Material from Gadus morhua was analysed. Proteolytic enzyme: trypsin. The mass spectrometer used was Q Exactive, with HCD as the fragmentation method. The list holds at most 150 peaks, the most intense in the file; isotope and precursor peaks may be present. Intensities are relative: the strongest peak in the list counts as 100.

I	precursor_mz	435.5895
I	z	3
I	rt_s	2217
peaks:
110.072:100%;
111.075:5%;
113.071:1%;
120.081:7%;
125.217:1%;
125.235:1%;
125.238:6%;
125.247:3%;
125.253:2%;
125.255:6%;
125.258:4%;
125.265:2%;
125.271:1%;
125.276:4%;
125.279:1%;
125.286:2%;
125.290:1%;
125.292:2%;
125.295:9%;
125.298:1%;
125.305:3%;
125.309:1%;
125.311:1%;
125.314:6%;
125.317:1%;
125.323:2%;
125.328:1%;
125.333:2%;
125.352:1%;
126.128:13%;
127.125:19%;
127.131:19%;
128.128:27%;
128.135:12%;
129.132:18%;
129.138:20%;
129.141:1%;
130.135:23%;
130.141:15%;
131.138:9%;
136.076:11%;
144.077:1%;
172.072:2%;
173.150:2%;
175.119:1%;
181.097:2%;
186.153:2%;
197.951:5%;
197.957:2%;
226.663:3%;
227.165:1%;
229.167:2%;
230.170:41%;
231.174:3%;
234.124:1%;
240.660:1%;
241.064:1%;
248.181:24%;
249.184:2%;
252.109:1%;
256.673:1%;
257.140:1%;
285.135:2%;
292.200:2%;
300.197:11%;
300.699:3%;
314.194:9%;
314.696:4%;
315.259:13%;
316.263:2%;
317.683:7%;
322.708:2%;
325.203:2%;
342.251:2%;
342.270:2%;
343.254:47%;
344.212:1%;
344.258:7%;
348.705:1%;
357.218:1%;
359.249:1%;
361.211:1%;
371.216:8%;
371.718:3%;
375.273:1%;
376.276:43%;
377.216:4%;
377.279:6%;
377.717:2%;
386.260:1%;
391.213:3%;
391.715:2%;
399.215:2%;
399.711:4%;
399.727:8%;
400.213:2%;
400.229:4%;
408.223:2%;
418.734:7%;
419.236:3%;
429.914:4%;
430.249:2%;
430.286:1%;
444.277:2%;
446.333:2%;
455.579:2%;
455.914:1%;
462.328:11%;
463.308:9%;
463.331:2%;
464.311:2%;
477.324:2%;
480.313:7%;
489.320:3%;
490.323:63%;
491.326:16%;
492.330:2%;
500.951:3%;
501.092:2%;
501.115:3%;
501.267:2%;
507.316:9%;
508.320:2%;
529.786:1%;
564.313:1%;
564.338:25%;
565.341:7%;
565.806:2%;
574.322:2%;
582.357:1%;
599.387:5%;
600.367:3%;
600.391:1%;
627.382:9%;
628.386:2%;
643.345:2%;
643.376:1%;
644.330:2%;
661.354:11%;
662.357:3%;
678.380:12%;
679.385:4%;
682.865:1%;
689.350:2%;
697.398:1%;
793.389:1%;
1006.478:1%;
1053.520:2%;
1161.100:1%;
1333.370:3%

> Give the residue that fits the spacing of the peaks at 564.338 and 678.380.
They sit 114.042 apart, and that matches asparagine (N) (residue mass 114.043).

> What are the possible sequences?
[TMT6plex]-LFHNGMK[TMT6plex]
Est. probability: 99%
Other contenders: none found

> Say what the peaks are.
376.276 (y1 +K[TMT6plex]), 507.316 (y2 +M), 564.338 (y3 +G), 678.380 (y4 +N), 408.223 (y5^2 +H), 343.254 (b1 +[TMT6plex]-L), 490.323 (b2 +F), 627.382 (b3 +H), 314.194 (b3^2), 371.216 (b4^2 +N), 399.727 (b5^2 +G), 359.249 (y1-NH3), 661.354 (y4-NH3), 399.711 (y5-NH3^2), 391.213 (b5-NH3^2), 315.259 (a1), 462.328 (a2), 599.387 (a3), 429.914 (p-NH3^3), 144.077 (int(NG-CO)), 172.072 (int(NG)), 252.109 (int(HN)), 257.140 (int(FH-CO)), 285.135 (int(FH)), 110.072 (H immonium), 120.081 (F immonium), 230.170 (intact tag), 126.128 (tag reporter), 127.125 (tag reporter), 127.131 (tag reporter), 128.128 (tag reporter), 128.135 (tag reporter), 129.132 (tag reporter), 129.138 (tag reporter), 129.141 (tag reporter), 130.135 (tag reporter), 130.141 (tag reporter), 131.138 (tag reporter), 111.075 (H immonium isotope), 231.174 (intact tag isotope), 314.696 (b3^2 isotope), 316.263 (a1 isotope), 344.258 (b1 isotope), 371.718 (b4^2 isotope), 377.279 (y1 isotope), 391.715 (b5-NH3^2 isotope), 400.213 (y5-NH3^2 isotope), 400.229 (b5^2 isotope), 430.249 (p-NH3^3 isotope), 463.331 (a2 isotope), 491.326 (b2 isotope), 492.330 (b2 2nd isotope), 508.320 (y2 isotope), 565.341 (y3 isotope), 600.391 (a3 isotope), 628.386 (b3 isotope), 662.357 (y4-NH3 isotope), 679.385 (y4 isotope)

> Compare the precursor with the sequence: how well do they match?
Taking 435.5898 as the calculated m/z, the error equals -0.8 ppm.

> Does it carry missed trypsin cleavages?
No, none.

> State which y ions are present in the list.
y1, y2, y3, y4 and y5.

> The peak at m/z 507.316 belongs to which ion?
The signal at m/z 507.316 corresponds to y2, namely the last 2 residues (MK), charge 1+.